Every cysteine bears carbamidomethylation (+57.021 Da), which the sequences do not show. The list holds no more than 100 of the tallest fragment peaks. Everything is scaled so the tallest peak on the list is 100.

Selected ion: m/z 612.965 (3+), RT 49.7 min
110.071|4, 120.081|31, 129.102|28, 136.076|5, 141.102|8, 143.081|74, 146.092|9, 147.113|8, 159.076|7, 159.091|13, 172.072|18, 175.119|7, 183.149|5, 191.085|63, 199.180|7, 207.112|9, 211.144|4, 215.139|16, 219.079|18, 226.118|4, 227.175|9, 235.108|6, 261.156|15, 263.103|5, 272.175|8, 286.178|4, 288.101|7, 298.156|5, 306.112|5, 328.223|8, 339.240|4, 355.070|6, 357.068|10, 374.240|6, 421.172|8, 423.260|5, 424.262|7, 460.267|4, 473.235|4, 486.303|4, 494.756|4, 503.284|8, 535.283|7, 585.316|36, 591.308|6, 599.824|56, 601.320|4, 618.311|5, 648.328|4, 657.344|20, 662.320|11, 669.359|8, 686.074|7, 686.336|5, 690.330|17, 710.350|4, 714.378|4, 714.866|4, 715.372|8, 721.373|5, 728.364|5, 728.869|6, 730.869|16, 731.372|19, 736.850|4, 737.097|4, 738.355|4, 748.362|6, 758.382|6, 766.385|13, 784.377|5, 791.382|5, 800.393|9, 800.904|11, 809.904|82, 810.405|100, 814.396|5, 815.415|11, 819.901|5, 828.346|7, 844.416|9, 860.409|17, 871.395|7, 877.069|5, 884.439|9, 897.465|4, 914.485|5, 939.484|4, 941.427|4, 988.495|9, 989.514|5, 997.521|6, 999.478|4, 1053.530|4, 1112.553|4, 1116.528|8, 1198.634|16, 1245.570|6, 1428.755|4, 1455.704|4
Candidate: SMSAFDPLKNQDEINK
ID confidence: 0.99
Other contenders: none in contention
Elemental formula: C78H125N21O28S; Calculated monoisotopic mass: 1835.8724 Da; Protein match: Protein TFG (TFG, Q92734)
Fragment annotation:
- y14^2 isotope, 810.405
- y14^2, 809.904
- a2, 191.085
- y10^2, 599.824
- imm(F), 120.081
- y1-H2O, 129.102
- y11^2, 657.344
- y12^2 isotope, 731.372
- b2, 219.079
- y7, 860.409
- y12^2, 730.869
- y10, 1198.634
- y2, 261.156
- y13^2, 766.385
- y14-H2O^2, 800.904
- y8, 988.495
- y4, 503.284
- y1, 147.113
- int(SAFD), 421.172
- b3-H2O, 288.101
- y3, 374.240
- y10-NH3^2, 591.308
- y5, 618.311
- b3, 306.112
- y6-H2O, 728.364
- y11-H2O^2, 648.328
- int(PLK), 339.240
- y8^2, 494.756

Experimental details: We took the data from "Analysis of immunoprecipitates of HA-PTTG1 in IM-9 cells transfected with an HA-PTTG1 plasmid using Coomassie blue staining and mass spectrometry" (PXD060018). The material is from Homo sapiens. Conditions of this sample: strain: IM-9; material: cells; genotype: overexpression of HA-PTTG1; treatment: anti-HA immunoprecipitation (bait HA-PTTG1); extract: anti-HA agarose immunoprecipitate, SDS-PAGE gel bands. Protein digestion was performed with trypsin. MS2 spectra: HCD, acquired on LTQ Orbitrap.